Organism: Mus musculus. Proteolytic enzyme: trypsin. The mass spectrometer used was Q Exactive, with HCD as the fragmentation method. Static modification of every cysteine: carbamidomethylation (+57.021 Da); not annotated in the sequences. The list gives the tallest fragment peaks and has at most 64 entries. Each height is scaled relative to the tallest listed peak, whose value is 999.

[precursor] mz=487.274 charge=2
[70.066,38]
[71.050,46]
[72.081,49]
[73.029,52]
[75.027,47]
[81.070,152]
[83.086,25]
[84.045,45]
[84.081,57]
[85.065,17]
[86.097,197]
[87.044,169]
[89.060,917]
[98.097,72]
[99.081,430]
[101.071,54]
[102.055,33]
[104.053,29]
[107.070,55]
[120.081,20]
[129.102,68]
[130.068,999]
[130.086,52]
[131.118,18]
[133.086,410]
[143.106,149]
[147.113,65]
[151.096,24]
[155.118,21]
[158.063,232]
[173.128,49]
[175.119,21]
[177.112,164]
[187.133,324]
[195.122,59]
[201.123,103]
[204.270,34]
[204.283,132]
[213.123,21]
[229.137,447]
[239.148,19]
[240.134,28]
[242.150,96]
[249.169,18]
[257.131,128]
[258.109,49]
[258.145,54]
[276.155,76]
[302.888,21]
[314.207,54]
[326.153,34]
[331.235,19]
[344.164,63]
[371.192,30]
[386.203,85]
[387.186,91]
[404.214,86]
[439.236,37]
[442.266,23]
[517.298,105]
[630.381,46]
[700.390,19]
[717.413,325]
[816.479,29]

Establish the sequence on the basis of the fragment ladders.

Precursor m/z 487.274, charge 2+, neutral mass 972.533 Da.

y series (read from the C-terminus; start 19.018, water plus a proton):
y1 147.113: +128.095 = K
y2 276.155: +129.042 = E
y3 404.214: +128.059 = Q
y4 517.298: +113.084 = L/I
y5 630.381: +113.083 = L/I
y6 717.413: +87.032 = S
y7 816.479: +99.066 = V
What remains between the final y ion and the whole peptide (MH+)? 157.06 = M with the terminal +26.02

The b series is read from the N-terminus and starts from a proton (1.007):
b1 158.063: +157.056 = M with the terminal +26.02
b2 257.131: +99.068 = V
b3 344.164: +87.033 = S

Result: (+26)-MVSLLQEK, 972.531 Da (calculated). Note that the steps do not separate L from I.

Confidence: 0.90
Assigned peaks:
mz,ion
72.081,imm V
84.045,imm E-H2O
84.081,imm K-NH3
86.097,imm L/I
101.071,imm Q
102.055,imm E
104.053,imm M
129.102,y1-H2O
130.068,a1
130.086,y1-NH3
147.113,y1
158.063,b1
173.128,SL-CO internal
201.123,SL internal
229.137,a2
242.150,LQ internal
257.131,b2
258.109,QE internal
258.145,y2-H2O
276.155,y2
314.207,SLL internal
326.153,b3-H2O
344.164,b3
371.192,LQE internal
386.203,y3-H2O
387.186,y3-NH3
404.214,y3
439.236,b4-H2O
442.266,SLLQ internal
517.298,y4
630.381,y5
700.390,y6-NH3
717.413,y6
816.479,y7